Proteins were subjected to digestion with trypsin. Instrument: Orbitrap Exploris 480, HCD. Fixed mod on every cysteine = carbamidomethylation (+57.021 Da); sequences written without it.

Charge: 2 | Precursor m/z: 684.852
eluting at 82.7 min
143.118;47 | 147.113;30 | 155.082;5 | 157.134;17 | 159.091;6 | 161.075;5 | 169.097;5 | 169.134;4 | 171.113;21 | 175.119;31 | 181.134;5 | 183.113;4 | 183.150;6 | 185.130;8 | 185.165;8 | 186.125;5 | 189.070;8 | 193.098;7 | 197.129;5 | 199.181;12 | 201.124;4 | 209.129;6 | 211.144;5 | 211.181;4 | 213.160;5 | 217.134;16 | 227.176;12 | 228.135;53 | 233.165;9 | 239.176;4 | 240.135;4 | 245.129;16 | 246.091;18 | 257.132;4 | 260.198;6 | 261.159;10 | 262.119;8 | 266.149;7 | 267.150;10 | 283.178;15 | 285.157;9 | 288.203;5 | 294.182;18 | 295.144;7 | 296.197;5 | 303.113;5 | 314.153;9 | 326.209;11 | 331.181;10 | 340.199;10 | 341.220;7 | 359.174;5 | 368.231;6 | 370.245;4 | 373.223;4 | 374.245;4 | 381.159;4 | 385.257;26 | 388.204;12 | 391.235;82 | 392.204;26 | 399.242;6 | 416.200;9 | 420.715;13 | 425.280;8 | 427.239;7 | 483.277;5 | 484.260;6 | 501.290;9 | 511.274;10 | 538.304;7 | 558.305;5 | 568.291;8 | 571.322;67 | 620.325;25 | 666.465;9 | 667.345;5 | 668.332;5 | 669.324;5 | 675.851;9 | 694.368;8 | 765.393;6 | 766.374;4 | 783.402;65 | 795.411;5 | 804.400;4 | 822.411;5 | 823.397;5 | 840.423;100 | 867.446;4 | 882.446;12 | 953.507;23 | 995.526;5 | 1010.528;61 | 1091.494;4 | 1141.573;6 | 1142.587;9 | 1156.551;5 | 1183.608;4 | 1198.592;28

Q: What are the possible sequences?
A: GIGMGLGPN[+0.9840]GEPLR
Certainty: very strong, 98%
Other possibilities: none

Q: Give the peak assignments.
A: a2 143.12, GP internal 155.08, GM-CO internal 161.08, b2 171.11, y1 175.12, PL-CO internal 183.15, GM internal 189.07, PL internal 211.14, b3 228.14, GMG internal 246.09, y2 288.20, a4 331.18, b4 359.17, y3-NH3 368.23, y3 385.26, a5 388.20, y7^2 392.20, b5 416.20, y8^2 420.72, b6-H2O 511.27, b7-H2O 568.29, y5 571.32, y6-H2O 668.33, y6-NH3 669.32, precursor-H2O^2 675.85, y7-H2O 765.39, y7-NH3 766.37, y7 783.40, y8-H2O 822.41, y8-NH3 823.40, y8 840.42, y9 953.51, y10 1010.53, y11 1141.57, y12 1198.59